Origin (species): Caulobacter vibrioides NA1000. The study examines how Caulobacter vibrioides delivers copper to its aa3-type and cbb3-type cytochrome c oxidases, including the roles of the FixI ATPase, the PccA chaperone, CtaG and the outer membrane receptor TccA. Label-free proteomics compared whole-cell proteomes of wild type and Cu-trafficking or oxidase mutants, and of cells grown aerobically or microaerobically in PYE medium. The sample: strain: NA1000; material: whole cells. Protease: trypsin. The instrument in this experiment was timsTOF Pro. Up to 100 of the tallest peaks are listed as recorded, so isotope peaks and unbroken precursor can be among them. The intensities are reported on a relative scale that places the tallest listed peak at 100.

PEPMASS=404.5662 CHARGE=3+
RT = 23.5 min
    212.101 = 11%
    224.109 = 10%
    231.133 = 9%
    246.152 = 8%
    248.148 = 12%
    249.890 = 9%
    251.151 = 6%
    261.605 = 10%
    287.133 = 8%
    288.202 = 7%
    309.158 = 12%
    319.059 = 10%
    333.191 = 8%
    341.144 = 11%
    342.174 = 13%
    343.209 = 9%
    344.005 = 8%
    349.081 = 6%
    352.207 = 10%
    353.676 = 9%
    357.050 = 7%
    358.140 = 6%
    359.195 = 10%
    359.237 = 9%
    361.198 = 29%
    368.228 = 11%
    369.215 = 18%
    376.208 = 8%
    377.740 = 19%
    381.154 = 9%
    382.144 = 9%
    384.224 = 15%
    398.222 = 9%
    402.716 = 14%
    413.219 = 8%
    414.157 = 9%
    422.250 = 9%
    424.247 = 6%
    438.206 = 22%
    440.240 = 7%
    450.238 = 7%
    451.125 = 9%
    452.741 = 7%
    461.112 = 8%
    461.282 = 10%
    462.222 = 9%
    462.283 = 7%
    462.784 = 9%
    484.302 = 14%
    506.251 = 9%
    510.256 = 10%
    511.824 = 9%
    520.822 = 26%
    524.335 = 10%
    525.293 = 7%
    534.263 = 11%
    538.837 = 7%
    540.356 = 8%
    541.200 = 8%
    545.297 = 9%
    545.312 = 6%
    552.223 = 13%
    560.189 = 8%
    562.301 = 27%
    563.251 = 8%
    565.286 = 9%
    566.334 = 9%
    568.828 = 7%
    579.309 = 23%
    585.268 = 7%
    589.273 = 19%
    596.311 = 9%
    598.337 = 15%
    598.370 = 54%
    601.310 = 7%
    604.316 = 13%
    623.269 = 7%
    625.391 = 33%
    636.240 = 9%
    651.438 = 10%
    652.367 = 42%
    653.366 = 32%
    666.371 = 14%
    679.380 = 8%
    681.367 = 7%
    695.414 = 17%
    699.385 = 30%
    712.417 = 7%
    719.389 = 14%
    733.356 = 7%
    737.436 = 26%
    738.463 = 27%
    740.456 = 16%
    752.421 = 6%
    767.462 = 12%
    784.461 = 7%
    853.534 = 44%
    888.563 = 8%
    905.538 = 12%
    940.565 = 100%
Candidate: GDVSVRPNVIR
Conf.: 0.98
Modified residues: none; Chemical formula: C51H90N18O16; Monoisotopic mass: 1210.6782 Da; Precursor error: -1.2 ppm; Matched intensity: 22%; Bonds covered: 6 of 10; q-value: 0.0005; From protein: Prolyl endopeptidase family (CCNA_03801, A0A0H3CCK4); Residues: 284-294
What each peak is:
  288.202 y2
  341.144 b4-H2O
  343.209 internal-SVR
  377.740 y6++
  413.219 b8++
  568.828 y10-H2O++
  596.311 b6-H2O
  598.370 y5
  737.436 y6-NH3
  853.534 y7
  940.565 y8